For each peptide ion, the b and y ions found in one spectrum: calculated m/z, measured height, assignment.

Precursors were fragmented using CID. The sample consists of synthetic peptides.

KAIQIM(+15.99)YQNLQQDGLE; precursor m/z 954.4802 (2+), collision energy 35
[313.22, 300] <b3>
[318.17, 100] <y3>
[433.19, 400] <y4>
[441.28, 400] <b4>
[553.79, 200] <b9++>
[554.37, 1300] <b5>
[561.25, 1500] <y5>
[610.33, 300] <b10++>
[674.36, 400] <b11++>
[689.31, 1700] <y6>
[701.40, 1500] <b6>
[738.39, 700] <b12++>
[795.90, 2600] <b13++>
[802.39, 1000] <y7>
[824.41, 3799] <b14++>
[864.46, 2000] <b7>
[880.95, 10000] <b15++>
[916.44, 1500] <y8>
[992.52, 2500] <b8>
[1044.50, 900] <y9>
[1106.57, 1400] <b9>
[1207.56, 1500] <y10>
[1219.65, 3999] <b10>
[1347.71, 3601] <b11>
[1354.59, 1200] <y11>
[1467.68, 500] <y12>
[1475.77, 1500] <b12>
[1590.79, 200] <b13>
[1595.74, 500] <y13>
[1708.82, 200] <y14>

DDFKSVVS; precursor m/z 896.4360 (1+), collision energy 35
[378.13, 300] <b3>
[506.22, 600] <b4>
[519.31, 400] <y5>
[593.26, 800] <b5>
[666.38, 2700] <y6>
[692.33, 4299] <b6>
[781.41, 500] <y7>
[791.39, 10000] <b7>

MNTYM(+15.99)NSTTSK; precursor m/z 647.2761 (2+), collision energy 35
[234.14, 385] <y2>
[246.09, 2693] <b2>
[335.19, 1154] <y3>
[347.14, 1538] <b3>
[436.24, 1154] <y4>
[474.21, 385] <y8++>
[510.20, 385] <b4>
[523.27, 1538] <y5>
[524.73, 2307] <y9++>
[581.76, 3462] <y10++>
[637.32, 3076] <y6>
[771.28, 385] <b6>
[784.35, 5771] <y7>
[947.41, 5771] <y8>
[1048.46, 10000] <y9>
[1162.50, 1538] <y10>

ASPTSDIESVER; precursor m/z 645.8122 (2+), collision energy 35
[490.26, 300] <y4>
[559.24, 100] <b6>
[566.78, 10000] <y10++>
[610.29, 200] <y11++>
[619.30, 400] <y5>
[672.32, 200] <b7>
[732.39, 200] <y6>
[801.36, 200] <b8>
[847.42, 200] <y7>
[934.45, 300] <y8>
[1132.55, 200] <y10>

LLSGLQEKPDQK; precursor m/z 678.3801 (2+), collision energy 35
[227.18, 400] <b2>
[275.17, 2300] <y2>
[314.21, 200] <b3>
[371.23, 500] <b4>
[484.31, 500] <b5>
[487.25, 3601] <y4>
[493.27, 200] <y8++>
[521.78, 900] <y9++>
[565.30, 6099] <y10++>
[612.37, 600] <b6>
[615.35, 2200] <y5>
[621.84, 1100] <y11++>
[741.41, 1500] <b7>
[744.39, 1300] <y6>
[869.51, 1400] <b8>
[872.45, 1500] <y7>
[966.56, 100] <b9>
[985.53, 400] <y8>
[1042.55, 600] <y9>
[1081.59, 10000] <b10>
[1129.58, 1899] <y10>
[1209.65, 1000] <b11>

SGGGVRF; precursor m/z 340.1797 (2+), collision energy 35
[145.06, 4199] <b2>
[166.09, 5000] <y1>
[202.08, 1100] <b3>
[257.64, 600] <b6++>
[259.10, 1100] <b4>
[268.15, 1000] <y5++>
[296.66, 1000] <y6++>
[322.19, 3799] <y2>
[358.17, 1300] <b5>
[421.26, 2100] <y3>
[478.28, 2000] <y4>
[514.27, 2800] <b6>
[535.30, 10000] <y5>
[592.32, 1500] <y6>

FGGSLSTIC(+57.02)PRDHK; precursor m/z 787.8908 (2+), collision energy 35
[284.17, 2354] <y2>
[399.20, 588] <y3>
[462.23, 588] <b5>
[513.76, 588] <y8++>
[549.27, 588] <b6>
[557.28, 588] <y9++>
[613.82, 588] <y10++>
[650.31, 588] <b7>
[652.35, 5000] <y5>
[657.34, 588] <y11++>
[685.85, 1177] <y12++>
[714.84, 5293] <b13++>
[763.40, 588] <b8>
[812.38, 5293] <y6>
[923.43, 294] <b9>
[925.47, 2354] <y7>
[1026.51, 2354] <y8>
[1113.55, 3530] <y9>
[1176.58, 588] <b11>
[1291.61, 10000] <b12>
[1428.67, 883] <b13>